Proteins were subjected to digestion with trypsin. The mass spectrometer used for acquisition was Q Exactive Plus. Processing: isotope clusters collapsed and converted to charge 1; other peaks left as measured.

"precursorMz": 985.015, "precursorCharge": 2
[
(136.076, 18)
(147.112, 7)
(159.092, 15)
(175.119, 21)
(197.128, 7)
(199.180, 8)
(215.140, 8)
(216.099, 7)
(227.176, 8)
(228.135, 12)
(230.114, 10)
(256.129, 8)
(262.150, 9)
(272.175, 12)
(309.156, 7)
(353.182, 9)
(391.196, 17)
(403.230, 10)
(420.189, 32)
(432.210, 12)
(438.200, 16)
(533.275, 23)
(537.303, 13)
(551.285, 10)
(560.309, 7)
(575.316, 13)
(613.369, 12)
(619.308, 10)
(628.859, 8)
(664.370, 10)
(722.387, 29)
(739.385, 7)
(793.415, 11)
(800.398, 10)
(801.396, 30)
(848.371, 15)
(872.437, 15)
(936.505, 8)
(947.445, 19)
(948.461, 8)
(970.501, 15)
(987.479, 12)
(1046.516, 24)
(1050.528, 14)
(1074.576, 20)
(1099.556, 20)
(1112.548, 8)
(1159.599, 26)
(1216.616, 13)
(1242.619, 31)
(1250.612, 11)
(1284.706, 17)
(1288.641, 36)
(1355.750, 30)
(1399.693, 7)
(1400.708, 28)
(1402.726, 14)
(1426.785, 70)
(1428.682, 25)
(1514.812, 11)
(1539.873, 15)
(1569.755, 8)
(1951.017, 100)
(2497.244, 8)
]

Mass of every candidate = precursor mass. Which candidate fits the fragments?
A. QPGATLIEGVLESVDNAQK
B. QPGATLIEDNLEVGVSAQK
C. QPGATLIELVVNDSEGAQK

Answer: C
Count the b and y ions that match: 4 for A, 4 for B and 9 for C.

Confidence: secure
Fragment ions:
m/z 147.112: y1
m/z 403.230: y4
m/z 619.308: y6
m/z 848.371: y8
m/z 947.445: y9
m/z 1046.516: y10
m/z 1159.599: y11
m/z 1288.641: y12
m/z 1514.812: y14
m/z 438.200: b5-NH3
m/z 551.285: b6-NH3
m/z 664.370: b7-NH3
m/z 793.415: b8-NH3